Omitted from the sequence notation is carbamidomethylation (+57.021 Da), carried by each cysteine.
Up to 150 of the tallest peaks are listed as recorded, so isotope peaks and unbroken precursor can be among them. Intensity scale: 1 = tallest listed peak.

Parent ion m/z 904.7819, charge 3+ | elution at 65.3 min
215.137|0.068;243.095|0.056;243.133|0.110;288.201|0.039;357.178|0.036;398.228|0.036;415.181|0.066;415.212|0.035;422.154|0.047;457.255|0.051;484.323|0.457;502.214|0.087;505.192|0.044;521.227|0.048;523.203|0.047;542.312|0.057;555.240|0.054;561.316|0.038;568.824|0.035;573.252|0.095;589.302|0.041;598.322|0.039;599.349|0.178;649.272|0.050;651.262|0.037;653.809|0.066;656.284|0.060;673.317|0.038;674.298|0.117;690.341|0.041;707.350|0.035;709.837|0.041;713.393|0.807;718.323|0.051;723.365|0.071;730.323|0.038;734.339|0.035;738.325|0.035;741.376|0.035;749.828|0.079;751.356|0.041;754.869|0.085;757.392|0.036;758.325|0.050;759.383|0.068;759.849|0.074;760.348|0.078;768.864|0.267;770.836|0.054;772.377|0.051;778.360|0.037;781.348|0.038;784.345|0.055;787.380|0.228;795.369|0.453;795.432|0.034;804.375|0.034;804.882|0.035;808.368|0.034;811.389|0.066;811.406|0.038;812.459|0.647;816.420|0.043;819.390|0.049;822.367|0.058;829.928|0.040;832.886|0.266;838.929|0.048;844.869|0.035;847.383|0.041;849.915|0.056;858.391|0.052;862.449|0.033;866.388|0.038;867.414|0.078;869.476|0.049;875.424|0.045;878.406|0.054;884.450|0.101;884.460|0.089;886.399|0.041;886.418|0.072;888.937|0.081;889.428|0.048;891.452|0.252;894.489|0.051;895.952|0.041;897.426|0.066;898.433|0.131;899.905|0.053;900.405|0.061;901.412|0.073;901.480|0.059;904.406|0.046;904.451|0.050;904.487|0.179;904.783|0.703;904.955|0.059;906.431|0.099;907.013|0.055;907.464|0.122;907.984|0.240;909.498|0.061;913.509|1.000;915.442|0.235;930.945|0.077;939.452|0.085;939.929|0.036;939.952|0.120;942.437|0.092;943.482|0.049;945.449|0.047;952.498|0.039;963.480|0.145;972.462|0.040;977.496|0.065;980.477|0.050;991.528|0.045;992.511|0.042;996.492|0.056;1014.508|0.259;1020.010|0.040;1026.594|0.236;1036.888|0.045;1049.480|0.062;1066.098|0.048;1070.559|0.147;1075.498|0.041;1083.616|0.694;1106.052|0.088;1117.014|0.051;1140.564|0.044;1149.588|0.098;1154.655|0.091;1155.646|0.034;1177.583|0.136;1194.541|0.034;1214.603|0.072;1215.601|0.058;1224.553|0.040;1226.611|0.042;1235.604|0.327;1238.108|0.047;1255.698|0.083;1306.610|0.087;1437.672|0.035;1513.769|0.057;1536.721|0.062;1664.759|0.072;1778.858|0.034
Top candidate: LEGDSATIQVYEETAGLTVNDPVLR plus a sodium ion in place of a proton (+21.982 Da), site not determined, probability 90%
Protein match: V-type proton ATPase catalytic subunit A (VHA-A, O23654)
Taxon: Arabidopsis thaliana
Fragment matches: 913.509 is y8, 713.393 is y6, 904.783 is precursor^3, 1083.616 is y10, 812.459 is y7, 484.323 is y4, 1235.604 is y23^2, 1014.508 is b10, 1026.594 is y9, 915.442 is b9, 787.380 is b8, 599.349 is y5, 1070.559 is y19^2, 963.480 is y17^2, 1177.583 is b11, 674.298 is b7, 243.133 is b2, 1149.588 is y21^2, 573.252 is b6, 1154.655 is y11, 1106.052 is y20^2, 1306.610 is b12, 502.214 is b5, 1255.698 is y12, 215.137 is a2, 759.383 is y14-H2O^2, 415.181 is b4, 897.426 is b9-H2O, 656.284 is b7-H2O, 542.312 is y10^2, 849.915 is y15^2, 996.492 is b10-H2O, 555.240 is b6-H2O, 457.255 is y8^2, 1140.564 is y21-H2O^2, 1226.611 is y23-H2O^2, 1020.010 is y18^2, 288.201 is y2, 568.824 is y11-H2O^2, 795.432 is y7-NH3

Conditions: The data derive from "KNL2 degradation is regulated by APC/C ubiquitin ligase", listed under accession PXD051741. Origin (species): Arabidopsis thaliana. Conditions of this sample: extract: IgG bead affinity purification, in-gel tryptic digest. The protease used was trypsin. The data come from maXis.